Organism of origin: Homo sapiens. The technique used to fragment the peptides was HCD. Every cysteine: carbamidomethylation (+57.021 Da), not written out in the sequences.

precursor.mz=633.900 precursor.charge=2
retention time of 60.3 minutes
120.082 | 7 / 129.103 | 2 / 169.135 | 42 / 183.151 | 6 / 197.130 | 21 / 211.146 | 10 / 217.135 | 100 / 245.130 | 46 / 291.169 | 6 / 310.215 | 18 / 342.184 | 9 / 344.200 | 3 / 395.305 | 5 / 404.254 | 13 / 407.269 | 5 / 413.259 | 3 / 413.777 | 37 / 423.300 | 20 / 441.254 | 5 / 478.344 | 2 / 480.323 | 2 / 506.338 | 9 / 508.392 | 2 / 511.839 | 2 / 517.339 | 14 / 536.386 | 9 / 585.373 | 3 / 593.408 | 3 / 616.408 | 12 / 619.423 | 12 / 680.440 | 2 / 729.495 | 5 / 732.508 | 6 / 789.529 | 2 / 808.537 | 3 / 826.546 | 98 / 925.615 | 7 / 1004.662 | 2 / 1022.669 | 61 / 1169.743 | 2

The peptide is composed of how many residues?
Its length is 12 residues.

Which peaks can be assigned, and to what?
291.169 -> y3 +GSK, 404.254 -> y4 +I, 517.339 -> y5 +I, 616.408 -> y6 +V, 729.495 -> y7 +L, 826.546 -> y8 +P, 413.777 -> y8++, 925.615 -> y9 +V, 1022.669 -> y10 +P, 511.839 -> y10++, 1169.743 -> y11 +F, 585.373 -> y11++, 245.130 -> b2 +PF, 342.184 -> b3 +P, 441.254 -> b4 +V, 129.103 -> y1-H2O, 808.537 -> y8-H2O, 1004.662 -> y10-H2O, 217.135 -> a2, 413.259 -> a4, 169.135 -> internal-PV-CO, 183.151 -> internal-PL-CO, 197.130 -> internal-PV, 211.146 -> internal-PL, 310.215 -> internal-VPL, 344.200 -> internal-FPV, 407.269 -> internal-PVPL, 423.300 -> internal-PLVI, 506.338 -> internal-PVPLV, 536.386 -> internal-PLVII, 593.408 -> internal-PLVIIG, 619.423 -> internal-PVPLVI, 120.082 -> imm(F)

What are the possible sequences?
PFPVPLVIIGSK
Estimated confidence: 0.99
Also possible: -

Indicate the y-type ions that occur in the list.
y3, y4, y5, y6, y7, y8, y9, y10 and y11.

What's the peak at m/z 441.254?
For m/z 441.254, the assignment is b4: the first 4 residues (PFPV), charge 1+.

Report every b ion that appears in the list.
b2, b3 and b4.